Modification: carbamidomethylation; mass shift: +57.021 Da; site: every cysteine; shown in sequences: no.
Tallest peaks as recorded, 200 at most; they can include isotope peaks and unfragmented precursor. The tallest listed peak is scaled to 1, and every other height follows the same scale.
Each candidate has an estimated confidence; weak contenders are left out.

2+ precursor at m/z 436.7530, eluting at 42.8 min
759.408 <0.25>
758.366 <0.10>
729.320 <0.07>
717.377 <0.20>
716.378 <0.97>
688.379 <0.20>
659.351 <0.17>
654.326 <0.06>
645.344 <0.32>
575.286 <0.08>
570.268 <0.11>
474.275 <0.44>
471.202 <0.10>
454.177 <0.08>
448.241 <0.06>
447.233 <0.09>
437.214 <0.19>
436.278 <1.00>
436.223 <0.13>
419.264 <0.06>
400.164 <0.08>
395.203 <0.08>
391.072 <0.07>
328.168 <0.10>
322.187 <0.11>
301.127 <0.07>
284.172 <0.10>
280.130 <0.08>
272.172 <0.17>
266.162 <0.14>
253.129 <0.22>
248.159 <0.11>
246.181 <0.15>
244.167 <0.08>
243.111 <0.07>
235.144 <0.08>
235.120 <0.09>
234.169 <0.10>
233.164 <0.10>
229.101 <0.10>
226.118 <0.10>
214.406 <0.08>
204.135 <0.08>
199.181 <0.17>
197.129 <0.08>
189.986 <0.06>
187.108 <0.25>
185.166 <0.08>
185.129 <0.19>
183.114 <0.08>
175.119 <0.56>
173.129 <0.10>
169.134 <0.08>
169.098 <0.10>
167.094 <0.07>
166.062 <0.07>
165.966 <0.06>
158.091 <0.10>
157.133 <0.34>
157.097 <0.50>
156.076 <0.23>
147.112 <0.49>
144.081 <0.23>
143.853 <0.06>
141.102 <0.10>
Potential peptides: {"IALQYHK": "99%"}
Modified residues: none; Molecular formula: C41H65N11O10; Calculated monoisotopic mass: 871.4916 Da; Mass error: -0.2 ppm; Matched intensity: 17%; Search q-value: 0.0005; Protein: trans-L-3-hydroxyproline dehydratase (L3hypdh, A6HC29); Protein positions: 281-287; Taxon: Rattus norvegicus; Precursor neutral mass: 871.491 Da
Ions assigned:
- y1, 147.112
- a2, 157.133
- b2, 185.129
- y2-H2O, 266.162
- y2, 284.172
- y3, 447.233
- y4, 575.286
- y5, 688.379
- y6, 759.408

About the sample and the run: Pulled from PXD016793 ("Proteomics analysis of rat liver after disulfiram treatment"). The sample was prepared from Rattus norvegicus. The sample: strain: Sprague-Dawley; material: liver; treatment: disulfiram; dose: 100 mg/kg body weight; medium: standard diet; time: 12 weeks. Enzyme: trypsin. MS instrument: Q Exactive | fragmentation: HCD.